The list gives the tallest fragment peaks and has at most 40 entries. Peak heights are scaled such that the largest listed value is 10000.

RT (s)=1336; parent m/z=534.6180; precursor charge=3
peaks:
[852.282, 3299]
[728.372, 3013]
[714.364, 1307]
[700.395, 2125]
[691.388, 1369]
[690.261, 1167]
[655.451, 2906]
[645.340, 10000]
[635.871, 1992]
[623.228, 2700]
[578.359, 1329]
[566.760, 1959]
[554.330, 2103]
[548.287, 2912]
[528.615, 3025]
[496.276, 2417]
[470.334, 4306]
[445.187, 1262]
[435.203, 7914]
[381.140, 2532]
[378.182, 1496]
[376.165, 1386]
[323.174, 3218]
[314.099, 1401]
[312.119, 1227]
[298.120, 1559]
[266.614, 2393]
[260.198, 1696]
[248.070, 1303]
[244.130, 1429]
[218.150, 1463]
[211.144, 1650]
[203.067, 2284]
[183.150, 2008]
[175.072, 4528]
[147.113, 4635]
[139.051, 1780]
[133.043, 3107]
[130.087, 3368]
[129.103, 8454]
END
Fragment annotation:
* 147.113 = y1+ +K
* 260.198 = y2+ +L
* 470.334 = y4+ +PL
* 655.451 = y6+ +GK
* 578.359 = y10++
* 635.871 = y11++ +D
* 700.395 = y12++ +E
* 496.276 = y13+++ +S
* 203.067 = b2+ +DS
* 690.261 = b6+
* 566.760 = b10++
* 728.372 = b13++ +PLL
* 129.103 = y1-H2O+
* 130.087 = y1-NH3+
* 691.388 = y12-H2O++
* 314.099 = b3-H2O+
* 175.072 = a2+
* 528.615 = precursor-H2O+++
Peptide matches: {"DSEDKDKEGKPLLK": "confident"}
Precursor mass error: +0.8 ppm | Matched intensity: 47% | Backbone bonds with an ion: 9 of 13 | Neutral mass: 1600.832 Da | Residues the ladder does not order: K5-D6, K7-E8, G9-K10, P11-L12

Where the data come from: Taxon: Homo sapiens. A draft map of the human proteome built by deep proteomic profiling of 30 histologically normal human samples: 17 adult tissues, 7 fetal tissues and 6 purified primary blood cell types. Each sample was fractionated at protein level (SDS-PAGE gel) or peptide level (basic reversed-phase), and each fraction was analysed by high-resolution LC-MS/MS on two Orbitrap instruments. Sample conditions: clinical group: histologically normal; time: fetal; material: liver; extract: basic reversed-phase peptide fractionation; method: basic reversed-phase fractionation, LTQ Orbitrap Elite; fraction: 11. Acquired with HCD fragmentation.